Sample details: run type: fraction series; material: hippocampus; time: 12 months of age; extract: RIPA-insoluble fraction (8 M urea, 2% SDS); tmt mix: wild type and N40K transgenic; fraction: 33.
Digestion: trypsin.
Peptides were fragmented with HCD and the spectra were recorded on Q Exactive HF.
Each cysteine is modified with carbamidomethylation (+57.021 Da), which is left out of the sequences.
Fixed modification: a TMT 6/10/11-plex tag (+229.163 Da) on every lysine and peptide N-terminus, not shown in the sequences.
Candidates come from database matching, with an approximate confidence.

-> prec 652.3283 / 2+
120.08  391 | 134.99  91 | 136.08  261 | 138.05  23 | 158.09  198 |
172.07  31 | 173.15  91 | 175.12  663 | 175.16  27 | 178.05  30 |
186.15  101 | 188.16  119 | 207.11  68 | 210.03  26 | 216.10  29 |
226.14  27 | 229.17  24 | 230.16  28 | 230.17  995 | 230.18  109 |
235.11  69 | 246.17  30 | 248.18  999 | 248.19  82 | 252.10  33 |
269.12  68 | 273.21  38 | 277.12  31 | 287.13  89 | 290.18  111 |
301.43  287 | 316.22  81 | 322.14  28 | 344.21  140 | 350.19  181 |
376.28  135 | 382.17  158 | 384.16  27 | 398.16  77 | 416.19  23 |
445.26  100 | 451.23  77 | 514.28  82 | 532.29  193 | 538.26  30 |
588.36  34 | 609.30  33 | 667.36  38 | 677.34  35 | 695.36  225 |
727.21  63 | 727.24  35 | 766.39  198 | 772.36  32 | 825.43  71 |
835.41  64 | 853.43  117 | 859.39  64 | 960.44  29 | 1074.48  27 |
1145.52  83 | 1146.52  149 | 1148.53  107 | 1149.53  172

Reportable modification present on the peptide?
Nope.

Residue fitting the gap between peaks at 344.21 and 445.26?
Subtraction gives 101.05, which matches the residue mass of threonine (T) (101.05).

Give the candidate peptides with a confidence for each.
NTSYASFER
Match probability: 99%

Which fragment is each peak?
Imm-F 120.08; Imm-Y 136.08; y1-NH3 158.09; y1 175.12; intact tag 230.17; y2-NH3 287.13; a1 316.22; internal-SYA 322.14; b1 344.21; b2 445.26; y3 451.23; b3-H2O 514.28; b3 532.29; y4 538.26; y5 609.30; a4 667.36; b4-H2O 677.34; b4 695.36; b5 766.39; y6 772.36; a6 825.43; b6-H2O 835.41; b6 853.43; y7 859.39; y8 960.44